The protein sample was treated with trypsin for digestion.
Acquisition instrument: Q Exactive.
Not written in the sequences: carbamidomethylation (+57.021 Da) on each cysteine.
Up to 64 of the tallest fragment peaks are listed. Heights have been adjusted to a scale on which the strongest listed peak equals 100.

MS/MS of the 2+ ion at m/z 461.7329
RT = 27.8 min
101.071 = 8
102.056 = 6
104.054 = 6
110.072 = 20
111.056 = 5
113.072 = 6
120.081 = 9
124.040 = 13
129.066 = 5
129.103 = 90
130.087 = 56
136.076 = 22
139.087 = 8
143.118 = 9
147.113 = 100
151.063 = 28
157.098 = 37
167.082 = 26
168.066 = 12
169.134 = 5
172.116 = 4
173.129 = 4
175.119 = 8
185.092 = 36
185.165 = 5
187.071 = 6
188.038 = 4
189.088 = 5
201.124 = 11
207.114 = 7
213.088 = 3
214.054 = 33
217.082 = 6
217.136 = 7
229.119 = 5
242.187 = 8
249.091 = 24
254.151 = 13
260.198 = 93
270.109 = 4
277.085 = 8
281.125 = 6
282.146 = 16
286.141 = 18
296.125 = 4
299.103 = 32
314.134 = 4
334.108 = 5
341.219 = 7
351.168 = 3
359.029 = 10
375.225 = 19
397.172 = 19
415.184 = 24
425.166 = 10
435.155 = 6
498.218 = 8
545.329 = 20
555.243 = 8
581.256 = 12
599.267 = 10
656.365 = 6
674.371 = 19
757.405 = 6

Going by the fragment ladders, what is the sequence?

The precursor appears at m/z 461.7329 with charge 2+; its neutral mass is 921.451 Da.

y-ion series, C-terminus onward, starting at 19.018 (water plus a proton):
y1 147.113: +128.095 = K
y2 260.198: +113.085 = L/I
y3 375.225: +115.027 = D
y5 545.329: +170.104 = a gap that fits A + V, or G + L/I (order open)
y6 674.371: +129.042 = E
Step from the last y ion to MH+: 248.09 = a gap that fits M(+15.99) + T (order open)

Series: b; read from: N-terminus; start: a proton (1.007):
b2 249.091: +248.084 = a gap that fits M(+15.99) + T (order open)
b(n) 435.155: +186.064 = a gap that fits W, or A + D, or E + G (order open)

b 435.155 plus y 545.329 differs from the neutral mass plus two protons by 57.02 = G
b 435.155 plus y 375.225 differs from the neutral mass plus two protons by 113.09 = L/I

That gives {248.084}EGLDLK; these steps do not settle the rest. L stands for leucine or isoleucine, which have the same mass.

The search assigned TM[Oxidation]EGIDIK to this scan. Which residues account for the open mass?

Gap 248.084 -> TM[Oxidation] (248.083)
The peptide's calculated mass is 921.448 Da.

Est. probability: 99%
What each peak is:
m/z 102.056: E immonium
m/z 104.054: M immonium
m/z 129.103: y1-H2O
m/z 130.087: y1-NH3
m/z 147.113: y1
m/z 185.092: b2-CH4SO
m/z 242.187: y2-H2O
m/z 249.091: b2
m/z 260.198: y2
m/z 286.141: internal GID
m/z 314.134: b3-CH4SO
m/z 334.108: internal M[Oxidation]EG
m/z 375.225: y3
m/z 415.184: internal EGID
m/z 435.155: b4
m/z 545.329: y5
m/z 599.267: b6-CH4SO
m/z 656.365: y6-H2O
m/z 674.371: y6